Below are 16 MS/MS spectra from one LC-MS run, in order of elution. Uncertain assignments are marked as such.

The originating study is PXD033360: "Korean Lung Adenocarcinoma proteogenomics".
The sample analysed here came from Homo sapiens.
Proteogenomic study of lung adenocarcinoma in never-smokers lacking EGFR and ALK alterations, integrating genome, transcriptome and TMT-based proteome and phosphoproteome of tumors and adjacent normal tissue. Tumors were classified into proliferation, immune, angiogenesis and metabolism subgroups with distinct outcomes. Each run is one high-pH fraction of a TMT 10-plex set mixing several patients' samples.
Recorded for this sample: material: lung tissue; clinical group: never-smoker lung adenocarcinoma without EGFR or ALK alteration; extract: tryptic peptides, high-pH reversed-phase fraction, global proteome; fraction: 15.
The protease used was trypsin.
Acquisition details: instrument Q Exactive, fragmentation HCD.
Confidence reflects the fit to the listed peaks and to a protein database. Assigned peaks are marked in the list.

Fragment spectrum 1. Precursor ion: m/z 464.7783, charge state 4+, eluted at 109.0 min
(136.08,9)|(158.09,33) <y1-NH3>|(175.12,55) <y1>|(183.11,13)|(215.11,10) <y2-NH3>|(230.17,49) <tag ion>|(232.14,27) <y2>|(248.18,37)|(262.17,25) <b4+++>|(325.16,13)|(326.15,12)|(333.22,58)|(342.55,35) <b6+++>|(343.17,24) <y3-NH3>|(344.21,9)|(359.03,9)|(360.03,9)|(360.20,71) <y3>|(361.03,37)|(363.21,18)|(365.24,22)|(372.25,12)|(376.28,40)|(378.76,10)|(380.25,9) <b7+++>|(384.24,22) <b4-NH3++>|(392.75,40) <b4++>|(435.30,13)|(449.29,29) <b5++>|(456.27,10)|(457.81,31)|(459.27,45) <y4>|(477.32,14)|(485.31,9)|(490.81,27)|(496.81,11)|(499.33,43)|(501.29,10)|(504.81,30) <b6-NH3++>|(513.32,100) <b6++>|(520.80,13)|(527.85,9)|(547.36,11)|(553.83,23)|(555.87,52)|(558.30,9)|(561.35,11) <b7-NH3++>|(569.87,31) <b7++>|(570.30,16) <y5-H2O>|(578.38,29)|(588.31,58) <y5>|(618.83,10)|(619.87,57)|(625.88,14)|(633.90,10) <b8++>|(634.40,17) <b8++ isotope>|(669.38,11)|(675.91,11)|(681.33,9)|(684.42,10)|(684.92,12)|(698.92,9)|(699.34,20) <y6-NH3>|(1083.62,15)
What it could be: {"(tmt)-RRLELQLQEVQGR isolated at M+2": 0.99}
Modified residues: a TMT 6/10/11-plex tag on the N-terminus
Formula: C76[13C]4H141N26[15N]O23
Share of listed intensity explained: 49%
Species: Homo sapiens

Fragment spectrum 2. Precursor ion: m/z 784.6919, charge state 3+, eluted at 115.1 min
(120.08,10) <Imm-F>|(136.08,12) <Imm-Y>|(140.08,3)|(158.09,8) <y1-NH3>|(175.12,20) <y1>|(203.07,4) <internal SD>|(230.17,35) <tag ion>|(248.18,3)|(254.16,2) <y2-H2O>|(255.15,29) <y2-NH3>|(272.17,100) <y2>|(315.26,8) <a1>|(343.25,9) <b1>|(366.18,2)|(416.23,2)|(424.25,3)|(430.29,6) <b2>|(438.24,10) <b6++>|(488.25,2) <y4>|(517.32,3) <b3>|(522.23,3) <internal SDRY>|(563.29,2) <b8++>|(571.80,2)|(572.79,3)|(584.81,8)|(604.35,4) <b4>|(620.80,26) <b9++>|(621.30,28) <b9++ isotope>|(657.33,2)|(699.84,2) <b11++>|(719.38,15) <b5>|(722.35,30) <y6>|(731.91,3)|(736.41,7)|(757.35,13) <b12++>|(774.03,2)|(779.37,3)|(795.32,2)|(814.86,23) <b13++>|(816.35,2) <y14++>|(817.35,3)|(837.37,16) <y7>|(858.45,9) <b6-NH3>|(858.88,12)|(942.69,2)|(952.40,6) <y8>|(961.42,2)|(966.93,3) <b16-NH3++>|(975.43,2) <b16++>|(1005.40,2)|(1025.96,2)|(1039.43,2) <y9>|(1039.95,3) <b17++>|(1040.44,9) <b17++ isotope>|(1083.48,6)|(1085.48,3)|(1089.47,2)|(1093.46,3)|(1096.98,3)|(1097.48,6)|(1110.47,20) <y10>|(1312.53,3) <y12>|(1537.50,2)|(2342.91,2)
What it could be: {"(tmt)-LSSSDRYSDASDDSFSEPR isolated at M+2": 0.99}
Modified residues: a TMT 6/10/11-plex tag on the N-terminus
Formula: C94[13C]4H149N26[15N]O40
Share of listed intensity explained: 83%
Species: Homo sapiens

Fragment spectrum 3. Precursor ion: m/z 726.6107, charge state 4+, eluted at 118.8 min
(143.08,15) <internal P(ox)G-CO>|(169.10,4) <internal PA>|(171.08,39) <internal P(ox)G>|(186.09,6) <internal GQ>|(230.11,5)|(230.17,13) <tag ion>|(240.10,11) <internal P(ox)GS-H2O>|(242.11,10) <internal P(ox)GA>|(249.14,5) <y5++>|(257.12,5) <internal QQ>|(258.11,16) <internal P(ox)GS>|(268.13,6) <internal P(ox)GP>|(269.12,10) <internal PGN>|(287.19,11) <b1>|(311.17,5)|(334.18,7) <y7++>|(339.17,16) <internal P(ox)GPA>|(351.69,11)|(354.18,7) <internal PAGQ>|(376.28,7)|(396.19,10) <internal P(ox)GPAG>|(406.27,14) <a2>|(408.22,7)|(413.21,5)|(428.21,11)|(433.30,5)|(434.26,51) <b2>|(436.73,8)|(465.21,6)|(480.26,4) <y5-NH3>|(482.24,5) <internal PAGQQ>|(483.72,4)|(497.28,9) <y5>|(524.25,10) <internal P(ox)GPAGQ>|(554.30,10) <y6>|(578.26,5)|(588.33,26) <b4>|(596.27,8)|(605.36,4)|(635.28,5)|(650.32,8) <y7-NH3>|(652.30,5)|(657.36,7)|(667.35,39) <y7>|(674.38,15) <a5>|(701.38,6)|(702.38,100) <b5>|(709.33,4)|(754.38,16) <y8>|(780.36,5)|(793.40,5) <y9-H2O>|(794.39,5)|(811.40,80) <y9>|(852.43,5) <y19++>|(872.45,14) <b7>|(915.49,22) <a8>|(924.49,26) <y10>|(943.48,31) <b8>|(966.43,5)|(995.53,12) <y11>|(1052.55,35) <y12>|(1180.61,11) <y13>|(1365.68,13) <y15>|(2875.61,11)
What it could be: {"(tmt)-GFPGNP(ox)GAP(ox)GSP(ox)GPAGQQGAIGSP(ox)GPAGPR": 0.70}

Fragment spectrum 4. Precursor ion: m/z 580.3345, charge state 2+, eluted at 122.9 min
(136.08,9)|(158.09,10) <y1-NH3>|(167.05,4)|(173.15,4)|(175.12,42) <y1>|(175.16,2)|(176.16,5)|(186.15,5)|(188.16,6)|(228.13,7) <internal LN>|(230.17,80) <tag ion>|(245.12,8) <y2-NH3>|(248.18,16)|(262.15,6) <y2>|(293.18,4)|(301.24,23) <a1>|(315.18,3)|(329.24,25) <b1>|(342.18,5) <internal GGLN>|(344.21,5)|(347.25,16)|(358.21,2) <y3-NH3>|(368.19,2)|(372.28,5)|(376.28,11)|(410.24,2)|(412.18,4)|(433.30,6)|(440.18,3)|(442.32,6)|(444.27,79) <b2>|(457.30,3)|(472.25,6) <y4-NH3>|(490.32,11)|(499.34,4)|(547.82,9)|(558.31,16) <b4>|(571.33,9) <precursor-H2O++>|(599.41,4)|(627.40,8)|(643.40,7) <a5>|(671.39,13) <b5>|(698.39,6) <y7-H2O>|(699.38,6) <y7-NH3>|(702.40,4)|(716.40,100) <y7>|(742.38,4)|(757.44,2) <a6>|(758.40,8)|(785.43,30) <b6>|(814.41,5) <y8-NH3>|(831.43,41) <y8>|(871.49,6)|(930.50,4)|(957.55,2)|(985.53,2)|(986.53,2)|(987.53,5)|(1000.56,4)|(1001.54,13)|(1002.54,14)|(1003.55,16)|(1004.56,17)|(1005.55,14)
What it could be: {"(tmt)-VN(deam)GGLNLSR": 0.99}
Modified residues: a TMT 6/10/11-plex tag on the N-terminus and deamidation on N2
Formula: C46[13C]4H87N14[15N]O16
Share of listed intensity explained: 66%
Species: Homo sapiens

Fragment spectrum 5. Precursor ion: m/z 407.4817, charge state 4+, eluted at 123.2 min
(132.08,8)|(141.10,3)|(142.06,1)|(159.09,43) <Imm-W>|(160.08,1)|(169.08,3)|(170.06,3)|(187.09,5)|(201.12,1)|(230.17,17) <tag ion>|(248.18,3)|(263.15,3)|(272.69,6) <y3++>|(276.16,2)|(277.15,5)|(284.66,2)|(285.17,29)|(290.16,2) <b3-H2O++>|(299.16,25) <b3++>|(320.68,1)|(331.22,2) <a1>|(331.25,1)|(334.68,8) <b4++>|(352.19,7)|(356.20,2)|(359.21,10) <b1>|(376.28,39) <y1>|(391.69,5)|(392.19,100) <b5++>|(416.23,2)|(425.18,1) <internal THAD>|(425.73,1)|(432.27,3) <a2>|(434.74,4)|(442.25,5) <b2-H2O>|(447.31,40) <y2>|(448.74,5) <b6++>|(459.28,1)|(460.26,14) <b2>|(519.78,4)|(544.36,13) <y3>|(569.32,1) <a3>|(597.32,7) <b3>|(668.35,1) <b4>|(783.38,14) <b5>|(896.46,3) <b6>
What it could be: {"(tmt)-ETHADLWPAK(tmt) isolated at M+1": 0.99}
Modified residues: a TMT 6/10/11-plex tag on the N-terminus and a TMT 6/10/11-plex tag on K10
Formula: C69[13C]8H118N16[15N]2O20
Share of listed intensity explained: 78%
Species: Homo sapiens

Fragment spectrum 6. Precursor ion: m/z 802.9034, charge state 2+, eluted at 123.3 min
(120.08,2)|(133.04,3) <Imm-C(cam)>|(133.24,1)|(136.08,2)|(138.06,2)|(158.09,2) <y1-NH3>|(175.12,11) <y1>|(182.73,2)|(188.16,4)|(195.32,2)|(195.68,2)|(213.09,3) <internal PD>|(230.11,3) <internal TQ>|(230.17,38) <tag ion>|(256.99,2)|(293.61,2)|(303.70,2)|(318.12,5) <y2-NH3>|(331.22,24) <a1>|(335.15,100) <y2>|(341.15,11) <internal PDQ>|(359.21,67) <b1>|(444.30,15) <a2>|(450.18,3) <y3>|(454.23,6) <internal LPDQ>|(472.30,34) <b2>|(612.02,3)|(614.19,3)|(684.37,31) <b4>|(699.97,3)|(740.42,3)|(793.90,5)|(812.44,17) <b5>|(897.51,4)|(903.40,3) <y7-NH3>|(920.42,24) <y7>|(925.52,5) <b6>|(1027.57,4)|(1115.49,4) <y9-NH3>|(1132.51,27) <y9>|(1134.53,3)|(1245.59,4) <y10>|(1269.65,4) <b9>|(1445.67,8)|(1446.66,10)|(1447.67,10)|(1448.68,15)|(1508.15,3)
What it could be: {"(tmt)-ELPDQITQDC(cam)R isolated at M+1": 0.99}
Modified residues: a TMT 6/10/11-plex tag on the N-terminus and carbamidomethylation on C10
Formula: C63[13C]4H111N18[15N]O24S
Share of listed intensity explained: 82%
Species: Homo sapiens

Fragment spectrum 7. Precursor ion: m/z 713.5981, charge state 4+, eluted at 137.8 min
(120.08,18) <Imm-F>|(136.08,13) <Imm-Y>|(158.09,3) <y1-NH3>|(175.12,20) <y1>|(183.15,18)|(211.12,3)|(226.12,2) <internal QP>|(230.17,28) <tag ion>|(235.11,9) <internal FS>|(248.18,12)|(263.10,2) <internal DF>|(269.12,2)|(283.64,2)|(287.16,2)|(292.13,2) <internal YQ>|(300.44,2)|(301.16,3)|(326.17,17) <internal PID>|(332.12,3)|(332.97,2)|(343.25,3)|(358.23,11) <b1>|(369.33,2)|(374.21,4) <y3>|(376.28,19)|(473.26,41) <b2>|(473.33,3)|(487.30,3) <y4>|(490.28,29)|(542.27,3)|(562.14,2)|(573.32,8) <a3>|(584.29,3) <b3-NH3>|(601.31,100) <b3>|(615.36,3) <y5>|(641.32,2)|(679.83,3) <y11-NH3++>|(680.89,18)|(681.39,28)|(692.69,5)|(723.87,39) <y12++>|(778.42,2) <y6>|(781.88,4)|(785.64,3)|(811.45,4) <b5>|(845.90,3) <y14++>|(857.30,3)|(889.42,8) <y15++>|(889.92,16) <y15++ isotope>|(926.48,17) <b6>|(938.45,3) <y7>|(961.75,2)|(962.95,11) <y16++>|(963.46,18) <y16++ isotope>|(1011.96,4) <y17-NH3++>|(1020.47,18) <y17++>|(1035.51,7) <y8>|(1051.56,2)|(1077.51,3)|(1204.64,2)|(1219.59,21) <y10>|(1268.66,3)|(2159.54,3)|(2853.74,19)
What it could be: {"(tmt)-QDQPIDFSEDARPSPC(cam)YQLAQR isolated at M+1": 0.99}
Modified residues: a TMT 6/10/11-plex tag on the N-terminus and carbamidomethylation on C16
Formula: C119[13C]4H189N34[15N]O41S
Share of listed intensity explained: 69%
Species: Homo sapiens

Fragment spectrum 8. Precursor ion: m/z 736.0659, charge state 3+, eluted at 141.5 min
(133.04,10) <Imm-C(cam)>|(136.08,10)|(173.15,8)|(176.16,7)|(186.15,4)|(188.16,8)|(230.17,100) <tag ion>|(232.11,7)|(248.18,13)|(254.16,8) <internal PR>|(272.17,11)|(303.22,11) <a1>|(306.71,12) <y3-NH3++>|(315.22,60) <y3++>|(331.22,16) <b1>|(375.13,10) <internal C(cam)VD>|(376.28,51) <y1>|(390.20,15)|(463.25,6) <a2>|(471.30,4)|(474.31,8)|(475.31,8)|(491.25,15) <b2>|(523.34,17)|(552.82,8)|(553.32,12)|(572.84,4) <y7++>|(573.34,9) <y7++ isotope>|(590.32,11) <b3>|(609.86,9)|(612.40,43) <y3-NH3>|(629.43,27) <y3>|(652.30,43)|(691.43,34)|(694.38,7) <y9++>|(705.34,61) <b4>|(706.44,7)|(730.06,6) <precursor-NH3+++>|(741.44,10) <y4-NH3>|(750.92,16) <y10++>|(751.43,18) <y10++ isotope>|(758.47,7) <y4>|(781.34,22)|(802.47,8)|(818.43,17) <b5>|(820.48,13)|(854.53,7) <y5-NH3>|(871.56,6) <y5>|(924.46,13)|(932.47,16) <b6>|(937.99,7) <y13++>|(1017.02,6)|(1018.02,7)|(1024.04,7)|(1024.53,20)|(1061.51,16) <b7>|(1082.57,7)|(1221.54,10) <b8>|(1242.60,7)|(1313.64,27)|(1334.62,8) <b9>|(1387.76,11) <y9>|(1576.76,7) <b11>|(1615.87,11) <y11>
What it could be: {"(tmt)-TC(cam)VDINEC(cam)LLEPRK(tmt) isolated at M+1": 0.99}
Modified residues: a TMT 6/10/11-plex tag on the N-terminus, carbamidomethylation on C2, carbamidomethylation on C8 and a TMT 6/10/11-plex tag on K14
Formula: C88[13C]8H163N23[15N]2O29S2
Share of listed intensity explained: 63%
Species: Homo sapiens

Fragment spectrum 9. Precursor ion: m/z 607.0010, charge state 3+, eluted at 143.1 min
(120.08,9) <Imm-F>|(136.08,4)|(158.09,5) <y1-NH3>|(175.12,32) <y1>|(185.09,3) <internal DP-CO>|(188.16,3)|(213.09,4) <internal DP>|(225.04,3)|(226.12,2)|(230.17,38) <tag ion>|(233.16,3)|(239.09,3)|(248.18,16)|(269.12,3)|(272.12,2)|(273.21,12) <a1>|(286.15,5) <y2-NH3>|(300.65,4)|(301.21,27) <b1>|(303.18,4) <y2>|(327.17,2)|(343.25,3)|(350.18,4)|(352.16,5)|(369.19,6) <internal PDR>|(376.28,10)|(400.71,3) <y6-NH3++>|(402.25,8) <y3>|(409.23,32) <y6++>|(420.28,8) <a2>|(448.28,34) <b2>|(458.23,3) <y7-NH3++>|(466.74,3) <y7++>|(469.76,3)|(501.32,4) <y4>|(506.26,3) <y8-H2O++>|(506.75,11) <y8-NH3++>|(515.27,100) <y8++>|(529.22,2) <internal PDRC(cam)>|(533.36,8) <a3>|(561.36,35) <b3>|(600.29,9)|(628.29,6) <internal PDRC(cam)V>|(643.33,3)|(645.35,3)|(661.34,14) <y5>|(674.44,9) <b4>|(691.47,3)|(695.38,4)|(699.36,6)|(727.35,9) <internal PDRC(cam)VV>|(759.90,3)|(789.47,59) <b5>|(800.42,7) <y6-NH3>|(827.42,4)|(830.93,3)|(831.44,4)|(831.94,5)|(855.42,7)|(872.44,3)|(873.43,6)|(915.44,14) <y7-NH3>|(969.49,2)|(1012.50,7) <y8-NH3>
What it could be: {"(tmt)-AFLLDPDRC(cam)VVQR isolated at M+1": 0.99}
Modified residues: a TMT 6/10/11-plex tag on the N-terminus and carbamidomethylation on C9
Formula: C77[13C]4H133N22[15N]O22S
Share of listed intensity explained: 80%
Species: Homo sapiens

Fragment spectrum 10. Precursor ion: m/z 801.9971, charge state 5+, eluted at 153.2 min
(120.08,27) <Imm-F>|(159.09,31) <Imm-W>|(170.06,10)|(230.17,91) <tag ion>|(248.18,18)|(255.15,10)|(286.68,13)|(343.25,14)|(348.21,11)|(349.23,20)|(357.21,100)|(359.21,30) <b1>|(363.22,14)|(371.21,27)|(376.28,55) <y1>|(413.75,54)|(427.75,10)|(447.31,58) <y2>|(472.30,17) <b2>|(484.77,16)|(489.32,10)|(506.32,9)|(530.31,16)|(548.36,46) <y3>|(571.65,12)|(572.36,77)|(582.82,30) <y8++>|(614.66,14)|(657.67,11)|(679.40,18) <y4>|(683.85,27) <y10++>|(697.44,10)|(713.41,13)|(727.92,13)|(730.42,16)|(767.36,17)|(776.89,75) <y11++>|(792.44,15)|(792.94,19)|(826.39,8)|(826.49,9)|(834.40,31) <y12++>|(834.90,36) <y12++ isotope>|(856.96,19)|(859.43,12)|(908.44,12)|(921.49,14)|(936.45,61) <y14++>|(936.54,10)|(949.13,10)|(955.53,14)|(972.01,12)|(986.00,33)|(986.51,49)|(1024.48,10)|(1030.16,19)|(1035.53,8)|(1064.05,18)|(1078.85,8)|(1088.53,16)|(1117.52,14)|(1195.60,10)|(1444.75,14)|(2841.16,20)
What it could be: {"(tmt)-ELM(ox)WLNEK(tmt)EEEEVGFDWSDRNTNMTAK(tmt) isolated at M+1": 0.75, "(tmt)-ELM(ox)WLN(deam)EK(tmt)EEEEVGFDWSDRNTNMTAK(tmt)": 0.15}
Species: Homo sapiens

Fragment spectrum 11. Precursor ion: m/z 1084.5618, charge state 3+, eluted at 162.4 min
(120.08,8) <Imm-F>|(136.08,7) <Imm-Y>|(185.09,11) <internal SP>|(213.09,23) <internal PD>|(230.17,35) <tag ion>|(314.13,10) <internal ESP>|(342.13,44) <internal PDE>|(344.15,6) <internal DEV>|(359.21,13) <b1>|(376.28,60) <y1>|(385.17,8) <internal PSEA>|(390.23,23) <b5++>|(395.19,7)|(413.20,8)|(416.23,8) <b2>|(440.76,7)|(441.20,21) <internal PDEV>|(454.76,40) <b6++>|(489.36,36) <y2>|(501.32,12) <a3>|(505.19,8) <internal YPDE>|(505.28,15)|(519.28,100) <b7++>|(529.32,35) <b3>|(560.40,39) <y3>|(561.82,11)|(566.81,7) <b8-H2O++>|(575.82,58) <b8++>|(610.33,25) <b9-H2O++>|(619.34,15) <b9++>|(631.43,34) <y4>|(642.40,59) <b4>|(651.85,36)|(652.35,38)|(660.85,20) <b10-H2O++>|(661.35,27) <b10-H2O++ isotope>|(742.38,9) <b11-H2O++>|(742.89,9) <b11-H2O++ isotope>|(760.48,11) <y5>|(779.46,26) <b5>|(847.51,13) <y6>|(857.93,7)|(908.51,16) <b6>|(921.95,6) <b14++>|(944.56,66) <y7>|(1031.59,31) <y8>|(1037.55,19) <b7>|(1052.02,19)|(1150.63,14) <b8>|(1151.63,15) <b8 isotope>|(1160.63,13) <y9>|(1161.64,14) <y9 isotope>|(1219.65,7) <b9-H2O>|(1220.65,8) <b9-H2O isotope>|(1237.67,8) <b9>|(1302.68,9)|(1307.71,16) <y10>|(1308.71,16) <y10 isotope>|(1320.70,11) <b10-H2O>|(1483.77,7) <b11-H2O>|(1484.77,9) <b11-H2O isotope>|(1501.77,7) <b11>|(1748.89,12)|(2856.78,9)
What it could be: {"(tmt)-EGILHEELSTYPDEVFESPSEAALK(tmt) isolated at M+3": 0.99}
Modified residues: a TMT 6/10/11-plex tag on the N-terminus and a TMT 6/10/11-plex tag on K25
Formula: C140[13C]8H228N30[15N]2O49
Share of listed intensity explained: 87%
Species: Homo sapiens

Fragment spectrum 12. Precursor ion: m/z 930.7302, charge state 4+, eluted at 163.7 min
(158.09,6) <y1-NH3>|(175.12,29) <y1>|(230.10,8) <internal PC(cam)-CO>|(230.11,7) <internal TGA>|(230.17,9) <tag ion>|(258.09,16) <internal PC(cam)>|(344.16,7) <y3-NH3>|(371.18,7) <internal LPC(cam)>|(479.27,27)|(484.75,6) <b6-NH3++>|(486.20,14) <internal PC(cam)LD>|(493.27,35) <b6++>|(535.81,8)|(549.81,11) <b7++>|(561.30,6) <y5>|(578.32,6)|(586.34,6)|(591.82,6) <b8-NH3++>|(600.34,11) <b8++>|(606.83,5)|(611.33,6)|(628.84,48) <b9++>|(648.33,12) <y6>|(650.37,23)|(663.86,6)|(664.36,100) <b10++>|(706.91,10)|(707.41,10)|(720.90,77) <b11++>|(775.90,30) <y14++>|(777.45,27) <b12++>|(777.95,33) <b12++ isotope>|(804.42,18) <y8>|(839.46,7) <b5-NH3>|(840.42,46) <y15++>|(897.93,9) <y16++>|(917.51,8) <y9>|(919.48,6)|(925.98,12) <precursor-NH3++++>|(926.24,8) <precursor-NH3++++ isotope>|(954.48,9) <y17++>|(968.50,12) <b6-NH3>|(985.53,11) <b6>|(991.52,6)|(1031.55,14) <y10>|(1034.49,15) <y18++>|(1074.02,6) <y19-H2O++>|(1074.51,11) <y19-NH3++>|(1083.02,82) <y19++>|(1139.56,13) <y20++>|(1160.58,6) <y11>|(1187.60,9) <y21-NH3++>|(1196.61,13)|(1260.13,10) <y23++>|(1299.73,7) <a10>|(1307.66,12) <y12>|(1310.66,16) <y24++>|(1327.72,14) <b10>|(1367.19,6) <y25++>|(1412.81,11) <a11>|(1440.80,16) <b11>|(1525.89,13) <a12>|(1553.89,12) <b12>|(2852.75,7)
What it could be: {"(tmt)-NIRENEITGALLPC(cam)LDESRFENLGVSSLGER isolated at M+2": 0.99}
Modified residues: a TMT 6/10/11-plex tag on the N-terminus and carbamidomethylation on C14
Formula: C155[13C]4H262N45[15N]O54S
Share of listed intensity explained: 87%
Species: Homo sapiens

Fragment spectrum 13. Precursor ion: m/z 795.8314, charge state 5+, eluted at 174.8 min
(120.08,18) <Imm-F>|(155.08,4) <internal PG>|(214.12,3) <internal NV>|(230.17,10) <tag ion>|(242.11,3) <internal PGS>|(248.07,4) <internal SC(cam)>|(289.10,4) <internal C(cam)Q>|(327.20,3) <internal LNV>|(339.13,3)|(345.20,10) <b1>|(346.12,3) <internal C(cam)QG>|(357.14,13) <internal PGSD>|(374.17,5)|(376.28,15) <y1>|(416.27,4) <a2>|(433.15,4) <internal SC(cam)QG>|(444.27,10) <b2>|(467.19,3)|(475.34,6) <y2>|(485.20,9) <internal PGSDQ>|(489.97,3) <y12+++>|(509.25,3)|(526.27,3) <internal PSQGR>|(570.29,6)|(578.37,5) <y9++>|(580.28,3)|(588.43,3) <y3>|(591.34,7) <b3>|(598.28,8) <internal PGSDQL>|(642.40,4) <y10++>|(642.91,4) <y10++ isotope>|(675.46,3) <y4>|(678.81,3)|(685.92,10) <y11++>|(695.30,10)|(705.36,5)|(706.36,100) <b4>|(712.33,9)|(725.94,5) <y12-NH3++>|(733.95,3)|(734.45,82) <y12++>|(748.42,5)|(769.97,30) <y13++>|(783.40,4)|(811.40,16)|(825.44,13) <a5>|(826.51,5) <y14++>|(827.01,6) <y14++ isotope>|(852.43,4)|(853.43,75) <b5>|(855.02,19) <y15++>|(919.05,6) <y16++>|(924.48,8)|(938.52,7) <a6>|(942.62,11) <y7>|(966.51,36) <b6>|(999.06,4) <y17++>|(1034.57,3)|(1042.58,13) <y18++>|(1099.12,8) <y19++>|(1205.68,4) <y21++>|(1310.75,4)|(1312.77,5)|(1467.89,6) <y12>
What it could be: {"(tmt)-DVFDFIPGSDQLNVISC(cam)QGLAPSQGRPGLSLVK(tmt) isolated at M+2": 0.98}
Modified residues: a TMT 6/10/11-plex tag on the N-terminus, carbamidomethylation on C17 and a TMT 6/10/11-plex tag on K33
Formula: C171[13C]8H288N44[15N]2O53S
Share of listed intensity explained: 86%
Species: Homo sapiens

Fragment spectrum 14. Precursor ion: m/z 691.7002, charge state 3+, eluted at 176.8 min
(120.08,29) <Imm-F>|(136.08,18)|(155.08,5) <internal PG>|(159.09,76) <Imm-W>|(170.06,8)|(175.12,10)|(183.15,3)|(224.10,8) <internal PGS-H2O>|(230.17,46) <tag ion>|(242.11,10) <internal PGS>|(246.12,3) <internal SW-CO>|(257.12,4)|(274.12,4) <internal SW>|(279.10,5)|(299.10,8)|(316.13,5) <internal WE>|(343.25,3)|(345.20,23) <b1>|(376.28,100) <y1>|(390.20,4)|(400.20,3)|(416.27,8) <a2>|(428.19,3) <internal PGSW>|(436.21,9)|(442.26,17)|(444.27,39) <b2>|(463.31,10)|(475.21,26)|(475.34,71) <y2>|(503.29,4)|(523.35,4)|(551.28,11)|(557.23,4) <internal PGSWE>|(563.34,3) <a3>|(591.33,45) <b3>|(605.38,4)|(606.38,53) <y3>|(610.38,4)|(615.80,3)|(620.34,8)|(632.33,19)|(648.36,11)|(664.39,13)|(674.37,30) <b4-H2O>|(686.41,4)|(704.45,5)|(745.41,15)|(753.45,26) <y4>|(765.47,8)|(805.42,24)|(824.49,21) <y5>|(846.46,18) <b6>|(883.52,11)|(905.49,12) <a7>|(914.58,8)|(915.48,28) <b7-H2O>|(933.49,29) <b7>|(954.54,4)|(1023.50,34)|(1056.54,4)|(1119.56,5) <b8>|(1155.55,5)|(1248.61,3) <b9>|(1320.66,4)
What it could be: {"(tmt)-DVFTPGSWEAFMVK(tmt) isolated at M+1": 0.99}
Modified residues: a TMT 6/10/11-plex tag on the N-terminus and a TMT 6/10/11-plex tag on K14
Formula: C92[13C]8H148N18[15N]2O25S
Share of listed intensity explained: 68%
Species: Homo sapiens

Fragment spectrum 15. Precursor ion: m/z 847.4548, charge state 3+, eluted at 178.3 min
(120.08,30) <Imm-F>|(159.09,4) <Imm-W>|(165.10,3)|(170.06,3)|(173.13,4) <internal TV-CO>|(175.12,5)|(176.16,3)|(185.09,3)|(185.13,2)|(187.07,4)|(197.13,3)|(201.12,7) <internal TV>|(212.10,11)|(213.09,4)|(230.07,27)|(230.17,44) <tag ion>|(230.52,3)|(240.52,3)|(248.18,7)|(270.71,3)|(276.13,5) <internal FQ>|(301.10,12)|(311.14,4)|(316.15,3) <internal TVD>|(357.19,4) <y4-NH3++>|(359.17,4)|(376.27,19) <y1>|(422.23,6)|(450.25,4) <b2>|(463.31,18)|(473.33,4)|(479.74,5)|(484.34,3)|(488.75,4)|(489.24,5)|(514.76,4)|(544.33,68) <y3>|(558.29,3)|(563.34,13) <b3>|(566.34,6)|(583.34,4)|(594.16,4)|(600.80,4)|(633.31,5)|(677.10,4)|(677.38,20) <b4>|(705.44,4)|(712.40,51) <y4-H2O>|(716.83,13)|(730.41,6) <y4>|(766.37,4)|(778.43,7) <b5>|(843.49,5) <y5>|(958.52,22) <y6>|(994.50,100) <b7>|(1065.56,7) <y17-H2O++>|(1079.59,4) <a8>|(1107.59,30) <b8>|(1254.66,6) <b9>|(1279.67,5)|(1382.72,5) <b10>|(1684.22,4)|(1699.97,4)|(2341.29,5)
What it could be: {"(tmt)-YGINTTDIFQTVDLWE(-h2o)GK(tmt)": 0.90}
Modified residues: a TMT 6/10/11-plex tag on the N-terminus, dehydration on E16 and a TMT 6/10/11-plex tag on K18
Formula: C112[13C]8H180N24[15N]2O34
Share of listed intensity explained: 68%
Species: Homo sapiens

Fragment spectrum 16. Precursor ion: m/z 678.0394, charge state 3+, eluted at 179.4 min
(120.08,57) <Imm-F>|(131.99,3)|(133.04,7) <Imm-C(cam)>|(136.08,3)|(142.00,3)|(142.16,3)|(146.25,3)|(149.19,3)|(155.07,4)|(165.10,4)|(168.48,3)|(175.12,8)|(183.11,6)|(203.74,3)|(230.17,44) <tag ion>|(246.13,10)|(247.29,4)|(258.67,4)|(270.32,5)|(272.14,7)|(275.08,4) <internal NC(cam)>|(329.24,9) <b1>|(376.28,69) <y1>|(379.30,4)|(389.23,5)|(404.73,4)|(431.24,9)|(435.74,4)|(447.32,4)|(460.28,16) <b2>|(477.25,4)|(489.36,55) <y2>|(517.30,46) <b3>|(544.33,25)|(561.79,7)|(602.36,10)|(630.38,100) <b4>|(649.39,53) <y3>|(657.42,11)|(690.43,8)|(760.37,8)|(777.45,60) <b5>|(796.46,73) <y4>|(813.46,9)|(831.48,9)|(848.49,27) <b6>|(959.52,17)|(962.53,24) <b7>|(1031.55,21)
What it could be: {"(tmt)-VMGIFANC(cam)IFC(cam)LK(tmt) isolated at M+1": 0.99}
Modified residues: a TMT 6/10/11-plex tag on the N-terminus, carbamidomethylation on C8, carbamidomethylation on C11 and a TMT 6/10/11-plex tag on K13
Formula: C87[13C]8H153N19[15N]2O21S3
Share of listed intensity explained: 73%
Species: Homo sapiens